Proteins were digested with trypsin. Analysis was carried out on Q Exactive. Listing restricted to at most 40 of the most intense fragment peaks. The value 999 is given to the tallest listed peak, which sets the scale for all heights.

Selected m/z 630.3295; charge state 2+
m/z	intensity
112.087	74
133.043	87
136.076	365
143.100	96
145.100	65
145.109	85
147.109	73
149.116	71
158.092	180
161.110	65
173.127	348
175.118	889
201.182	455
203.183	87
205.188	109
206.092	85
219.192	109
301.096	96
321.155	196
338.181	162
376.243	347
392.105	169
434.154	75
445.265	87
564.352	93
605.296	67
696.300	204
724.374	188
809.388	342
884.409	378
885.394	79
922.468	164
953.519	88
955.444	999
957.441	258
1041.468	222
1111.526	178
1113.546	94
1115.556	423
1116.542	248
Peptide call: [iTRAQ8plex]-AC[Carbamidomethyl]C[Carbamidomethyl]LLYR, high, 99%
Modifications: an iTRAQ 8-plex tag on the N-terminus, carbamidomethylation on C2 and carbamidomethylation on C3 | Chemical formula: C47[13C]7H90N15[15N]O14S2 | Calculated mass: 1258.6469 Da | Error: -1.9 ppm | Bonds covered: 6 of 6 | Neutral mass: 1258.644 Da | Termini: one end was not made by the enzyme | Residues the ladder does not order: none
Peak annotations: 112.087 is imm. R-NH3, 133.043 is imm. C(cam), 136.076 is imm. Y, 158.092 is y1-NH3, 175.118 is y1, 321.155 is y2-NH3, 338.181 is y2, 376.243 is b1, 564.352 is y4, 696.300 is b3, 724.374 is y5, 809.388 is b4, 884.409 is y6, 922.468 is b5